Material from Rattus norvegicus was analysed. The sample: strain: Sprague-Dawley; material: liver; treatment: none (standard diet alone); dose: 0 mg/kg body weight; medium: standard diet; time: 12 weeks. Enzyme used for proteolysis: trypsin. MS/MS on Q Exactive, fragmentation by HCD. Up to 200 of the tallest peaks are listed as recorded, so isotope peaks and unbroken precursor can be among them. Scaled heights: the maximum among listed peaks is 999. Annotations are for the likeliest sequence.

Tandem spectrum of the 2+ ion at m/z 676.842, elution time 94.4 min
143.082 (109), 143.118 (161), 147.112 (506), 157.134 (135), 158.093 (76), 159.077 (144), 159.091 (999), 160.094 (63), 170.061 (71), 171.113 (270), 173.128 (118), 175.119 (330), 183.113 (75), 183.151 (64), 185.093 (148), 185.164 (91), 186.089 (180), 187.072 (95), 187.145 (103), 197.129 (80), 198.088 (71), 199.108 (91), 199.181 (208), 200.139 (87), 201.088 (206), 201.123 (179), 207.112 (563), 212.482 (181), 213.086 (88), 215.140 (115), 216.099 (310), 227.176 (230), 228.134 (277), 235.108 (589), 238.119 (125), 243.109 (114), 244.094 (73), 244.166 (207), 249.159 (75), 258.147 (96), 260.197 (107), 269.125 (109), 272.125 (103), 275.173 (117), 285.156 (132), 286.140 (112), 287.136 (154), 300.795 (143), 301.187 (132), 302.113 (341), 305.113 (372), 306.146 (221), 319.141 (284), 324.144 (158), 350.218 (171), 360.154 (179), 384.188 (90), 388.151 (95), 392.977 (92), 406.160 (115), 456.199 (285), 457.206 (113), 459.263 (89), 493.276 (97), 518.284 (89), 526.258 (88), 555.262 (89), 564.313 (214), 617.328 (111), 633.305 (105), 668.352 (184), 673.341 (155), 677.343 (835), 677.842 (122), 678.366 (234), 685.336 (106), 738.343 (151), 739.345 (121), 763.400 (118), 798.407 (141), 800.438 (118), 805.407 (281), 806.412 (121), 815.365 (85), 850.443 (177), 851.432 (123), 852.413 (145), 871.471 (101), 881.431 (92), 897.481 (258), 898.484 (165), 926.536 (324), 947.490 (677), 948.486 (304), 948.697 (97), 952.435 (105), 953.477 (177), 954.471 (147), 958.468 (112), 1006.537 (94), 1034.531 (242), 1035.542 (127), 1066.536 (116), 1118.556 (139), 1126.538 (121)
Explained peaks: [(319.141, "y2+ +WN"), (456.199, "y3+ +H"), (555.262, "y4+ +V"), (668.352, "y5+ +L"), (805.407, "y6+ +H"), (1118.556, "y9+ +AEL"), (235.108, "b2+ +YA"), (306.146, "b3+ +A"), (685.336, "b6+ +ELH"), (798.407, "b7+ +L"), (897.481, "b8+ +V"), (1034.531, "b9+ +H"), (302.113, "y2-NH3+"), (207.112, "a2+"), (272.125, "internal AAE"), (350.218, "internal HLV"), (493.276, "internal ELHL"), (159.091, "immonium W"), (160.094, "immonium W 13C"), (457.206, "y3+ 13C"), (806.412, "y6+ 13C"), (898.484, "b8+ 13C"), (1035.542, "b9+ 13C")]
Best hit: YAAELHLVHWN (confident)
Calculated monoisotopic mass: 1351.6673 Da; Matched intensity: 30%; Cleavages seen: 7 of 10; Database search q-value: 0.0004